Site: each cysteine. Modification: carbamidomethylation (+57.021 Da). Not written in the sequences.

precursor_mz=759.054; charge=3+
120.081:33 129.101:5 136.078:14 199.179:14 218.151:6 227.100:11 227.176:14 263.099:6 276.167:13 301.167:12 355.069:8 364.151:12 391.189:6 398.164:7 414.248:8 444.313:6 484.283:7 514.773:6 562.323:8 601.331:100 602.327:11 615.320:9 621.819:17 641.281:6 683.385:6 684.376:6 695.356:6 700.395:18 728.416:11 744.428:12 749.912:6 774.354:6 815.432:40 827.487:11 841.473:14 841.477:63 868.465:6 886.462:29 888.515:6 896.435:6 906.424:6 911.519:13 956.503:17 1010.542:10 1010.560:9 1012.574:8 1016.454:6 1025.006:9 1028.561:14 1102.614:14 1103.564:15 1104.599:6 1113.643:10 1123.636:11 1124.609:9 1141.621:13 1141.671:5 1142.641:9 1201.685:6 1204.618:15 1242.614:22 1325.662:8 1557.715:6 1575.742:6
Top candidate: LLEQAKDLTDDFADVPIDTR
Assignment confidence: firm, 99%
PTMs: none | Chemical formula: C99H159N25O36 | Calculated mass: 2274.1380 Da | Intensity explained: 47% | Neutral mass: 2274.140 Da | Order not fixed by the main ion series: E3-Q4, A5-L8, P16-I17, T19-R20
Peak assignments:
120.081 33 Imm-F
129.101 5 n/a
136.078 14 n/a
199.179 14 a2
218.151 6 n/a
227.100 11 n/a
227.176 14 b2
263.099 6 n/a
276.167 13 y2
301.167 12 y5^2
355.069 8 n/a
364.151 12 n/a
391.189 6 y3
398.164 7 n/a
414.248 8 n/a
444.313 6 n/a
484.283 7 b4
514.773 6 n/a
562.323 8 n/a
601.331 100 y5
602.327 11 n/a
615.320 9 n/a
621.819 17 b11^2
641.281 6 n/a
683.385 6 y6-NH3
684.376 6 n/a
695.356 6 b12^2
700.395 18 y6
728.416 11 n/a
744.428 12 n/a
749.912 6 n/a
774.354 6 n/a
815.432 40 y7
827.487 11 n/a
841.473 14 n/a
841.477 63 n/a
868.465 6 y8-H2O
886.462 29 y8
888.515 6 n/a
896.435 6 y16^2
906.424 6 n/a
911.519 13 b8
956.503 17 n/a
1010.542 10 n/a
1010.560 9 n/a
1012.574 8 b9
1016.454 6 n/a
1025.006 9 y18^2
1028.561 14 n/a
1102.614 14 n/a
1103.564 15 n/a
1104.599 6 n/a
1113.643 10 n/a
1123.636 11 n/a
1124.609 9 n/a
1141.621 13 n/a
1141.671 5 n/a
1142.641 9 n/a
1201.685 6 n/a
1204.618 15 n/a
1242.614 22 b11
1325.662 8 n/a
1557.715 6 b14-H2O
1575.742 6 b14

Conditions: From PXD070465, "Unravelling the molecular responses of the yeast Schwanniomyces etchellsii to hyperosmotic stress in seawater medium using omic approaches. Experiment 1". Recorded for this sample: organism: Schwanniomyces etchellsii; strain: CECT 11406; material: yeast cells. For digestion, trypsin was used. Analysis was carried out on TripleTOF 6600+.